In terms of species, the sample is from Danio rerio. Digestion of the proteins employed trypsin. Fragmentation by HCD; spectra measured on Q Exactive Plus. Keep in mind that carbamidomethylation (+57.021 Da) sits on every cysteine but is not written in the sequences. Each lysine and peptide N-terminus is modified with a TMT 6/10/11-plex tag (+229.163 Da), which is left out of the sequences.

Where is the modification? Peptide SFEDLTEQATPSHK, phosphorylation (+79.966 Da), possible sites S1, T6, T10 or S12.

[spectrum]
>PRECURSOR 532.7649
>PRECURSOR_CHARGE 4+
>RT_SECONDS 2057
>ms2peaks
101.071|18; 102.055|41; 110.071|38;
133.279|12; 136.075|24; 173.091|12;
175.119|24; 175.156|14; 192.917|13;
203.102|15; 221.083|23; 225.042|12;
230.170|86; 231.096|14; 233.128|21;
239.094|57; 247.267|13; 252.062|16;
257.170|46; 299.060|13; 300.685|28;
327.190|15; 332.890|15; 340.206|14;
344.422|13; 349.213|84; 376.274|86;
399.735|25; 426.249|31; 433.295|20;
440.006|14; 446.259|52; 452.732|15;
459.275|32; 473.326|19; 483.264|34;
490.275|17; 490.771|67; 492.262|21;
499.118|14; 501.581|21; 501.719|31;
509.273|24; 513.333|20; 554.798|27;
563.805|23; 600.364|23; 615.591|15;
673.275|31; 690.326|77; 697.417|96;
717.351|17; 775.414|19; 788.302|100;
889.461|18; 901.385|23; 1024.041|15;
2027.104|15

ion(s): b3 at 673.275, b4 at 788.302 and b5 at 901.385 | fits: S1 | does not fit: T6. The observation of y5²⁺ at 399.735, b3 at 673.275 and b4 at 788.302 is consistent with S1 and inconsistent with T10. Evidence: y4²⁺ at 349.213, y4 at 697.417 and b4 at 788.302. Fits S1. Does not fit S12. The site is S1, and the peptide is written S(ph)FEDLTEQATPSHK.

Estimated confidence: almost certain, 99%
Matched peaks: y1 +K = 376.27; y2 +H = 513.33; y2²⁺ = 257.17; y3 +S = 600.36; y3²⁺ = 300.69; y4 +P = 697.42; y4²⁺ = 349.21; y5²⁺ +T = 399.74; y8²⁺ +EQA = 563.81; b3 +S(ph)FE = 673.28; b4 +D = 788.30; b5 +L = 901.39; y4-H2O²⁺ = 340.21; y6-H2O²⁺ = 426.25; y7-H2O²⁺ = 490.28; y7-NH3²⁺ = 490.77; y8-H2O²⁺ = 554.80; b2-H3PO4 = 446.26; b4-H3PO4 = 690.33; internal AT = 173.09; internal TE-CO = 203.10; internal TE = 231.10; immonium Q = 101.07; immonium E = 102.06; immonium H = 110.07; intact tag = 230.17